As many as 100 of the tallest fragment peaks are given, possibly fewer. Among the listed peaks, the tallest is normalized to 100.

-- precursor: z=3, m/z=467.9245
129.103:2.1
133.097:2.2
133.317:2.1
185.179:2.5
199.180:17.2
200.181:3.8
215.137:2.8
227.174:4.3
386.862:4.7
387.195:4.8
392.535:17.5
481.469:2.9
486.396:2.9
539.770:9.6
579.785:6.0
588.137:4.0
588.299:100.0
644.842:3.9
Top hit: LLPTRPNQSGYR (probable, 90%)
Modifications: none
Chemical formula: C61H100N20O18
Monoisotopic mass: 1400.7524 Da
Backbone bonds with an ion: 3 of 11
Protein: Baseplate J-like protein (FEAC_09190, A0A0D8FY67)
Position in protein: 262-273
Measured neutral mass: 1400.752 Da
Residues whose order the peaks leave open: T4-R12
Fragment annotation: 539.77 y9^2+, 588.30 y10^2+, 392.54 y10^3+, 644.84 y11^2+, 227.17 b2, 579.79 y10-17^2+, 199.18 a2, 200.18 a2 iso1

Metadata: The sample was sourced from Ferrimicrobium acidiphilum DSM 19497. Experimental condition: strain: DSM 19497; material: cells. Proteins were proteolysed with trypsin. Acquisition details: instrument Orbitrap Fusion, fragmentation HCD.